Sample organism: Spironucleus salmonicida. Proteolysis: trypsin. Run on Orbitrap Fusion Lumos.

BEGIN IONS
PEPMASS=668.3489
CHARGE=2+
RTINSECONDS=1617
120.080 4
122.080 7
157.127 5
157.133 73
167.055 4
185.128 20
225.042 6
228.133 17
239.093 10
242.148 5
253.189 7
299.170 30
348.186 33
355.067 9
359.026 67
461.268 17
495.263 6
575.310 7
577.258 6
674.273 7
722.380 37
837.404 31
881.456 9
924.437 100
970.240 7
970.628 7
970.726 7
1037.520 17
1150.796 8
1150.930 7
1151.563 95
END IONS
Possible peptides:
1. AIGGLSDFNINSK: 99%
Modified residues: none; Elemental formula: C58H94N16O20; Cleavages seen: 9 of 12; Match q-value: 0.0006; From protein: Uncharacterized protein (SS50377_12410, V6LS74); Position in protein: 744-756; Measured neutral mass: 1334.683 Da; Order taken from the database: A1-I2, N11-K13
Annotation: F immonium 120.080; a2+ 157.133; b2+ 185.128; int NI 228.133; b3+ 242.148; b4+ 299.170; y3+ 348.186; y4+ 461.268; y5+ 575.310; y6+ 722.380; y7+ 837.404; y8+ 924.437; y9+ 1037.520; y11+ 1151.563